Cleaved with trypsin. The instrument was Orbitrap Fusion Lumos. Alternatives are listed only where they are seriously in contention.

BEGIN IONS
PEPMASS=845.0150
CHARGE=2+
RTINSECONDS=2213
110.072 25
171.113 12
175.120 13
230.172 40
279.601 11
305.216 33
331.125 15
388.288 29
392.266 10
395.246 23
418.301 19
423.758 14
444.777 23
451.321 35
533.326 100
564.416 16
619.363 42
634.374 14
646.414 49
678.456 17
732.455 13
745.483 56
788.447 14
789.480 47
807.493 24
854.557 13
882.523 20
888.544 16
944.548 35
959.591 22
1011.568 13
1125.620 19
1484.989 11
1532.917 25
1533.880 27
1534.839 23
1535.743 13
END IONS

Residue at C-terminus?
Lysine (K)

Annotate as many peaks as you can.
* 451.321 = y1 +K(+304.21)
* 678.456 = y3 +NL
* 807.493 = y4 +E
* 944.548 = y5 +H
* 418.301 = b1 +(+304.21)-L
* 533.326 = b2 +D
* 646.414 = b3 +I
* 745.483 = b4 +V
* 882.523 = b5 +H
* 1011.568 = b6 +E
* 1125.620 = b7 +N
* 789.480 = y4-18
* 395.246 = y4-18^2
* 110.072 = Imm-H
* 305.216 = tag ion

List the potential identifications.
(+304.21)-LDIVHENLK(+304.21) (prob. 99%)

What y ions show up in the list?
y1, y3, y4 and y5.

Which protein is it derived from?
Cyclin-dependent kinase 17 (Cdk17, Q8K0D0), residues 94 to 102.